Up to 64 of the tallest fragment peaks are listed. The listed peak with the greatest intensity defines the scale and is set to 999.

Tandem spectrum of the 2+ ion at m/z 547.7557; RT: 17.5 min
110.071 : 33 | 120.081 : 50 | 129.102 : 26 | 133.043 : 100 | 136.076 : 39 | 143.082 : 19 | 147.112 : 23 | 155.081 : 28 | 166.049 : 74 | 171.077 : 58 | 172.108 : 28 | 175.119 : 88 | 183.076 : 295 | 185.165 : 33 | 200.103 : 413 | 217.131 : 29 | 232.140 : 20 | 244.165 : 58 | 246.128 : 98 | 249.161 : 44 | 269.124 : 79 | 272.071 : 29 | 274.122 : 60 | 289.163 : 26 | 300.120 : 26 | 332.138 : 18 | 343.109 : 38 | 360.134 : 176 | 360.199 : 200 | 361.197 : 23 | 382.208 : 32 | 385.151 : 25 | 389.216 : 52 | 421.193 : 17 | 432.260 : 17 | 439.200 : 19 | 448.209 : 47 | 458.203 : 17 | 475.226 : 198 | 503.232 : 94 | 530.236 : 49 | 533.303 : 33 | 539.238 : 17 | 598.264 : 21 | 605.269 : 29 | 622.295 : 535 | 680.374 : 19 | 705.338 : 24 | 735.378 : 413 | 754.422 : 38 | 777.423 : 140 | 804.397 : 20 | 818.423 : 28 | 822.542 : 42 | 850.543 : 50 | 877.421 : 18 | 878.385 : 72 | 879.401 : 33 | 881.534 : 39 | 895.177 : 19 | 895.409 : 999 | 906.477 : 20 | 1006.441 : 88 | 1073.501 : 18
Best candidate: AQC[+57.0215]LFDANR
Chance of being right: 0.99
Modified residues: carbamidomethylation on C3; Monoisotopic mass: 1093.4975 Da; Precursor mass error: -0.6 ppm; Matched intensity: 75%; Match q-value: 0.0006
Annotated peaks: 120.081 -> immonium F; 133.043 -> immonium C(cam); 172.108 -> a2; 175.119 -> y1; 183.076 -> b2-NH3; 200.103 -> b2; 246.128 -> int(C[+57.0215]L-CO); 274.122 -> int(C[+57.0215]L); 289.163 -> y2; 332.138 -> a3; 343.109 -> b3-NH3; 360.134 -> b3; 360.199 -> y3; 421.193 -> int(C[+57.0215]LF); 439.200 -> y7-H2O^2; 448.209 -> y7^2; 458.203 -> y4-NH3; 475.226 -> y4; 503.232 -> y8-H2O^2; 539.238 -> precursor-NH3^2; 605.269 -> y5-NH3; 622.295 -> y5; 735.378 -> y6; 878.385 -> y7-NH3; 895.409 -> y7; 1006.441 -> y8-NH3

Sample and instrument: Source species: Scophthalmus maximus. Sample details: material: liver lipid droplets; time: 48 hours post-injection; treatment: PBS injection (control). The protease here was trypsin. Instrument used: Q Exactive HF. Fragmentation used: HCD.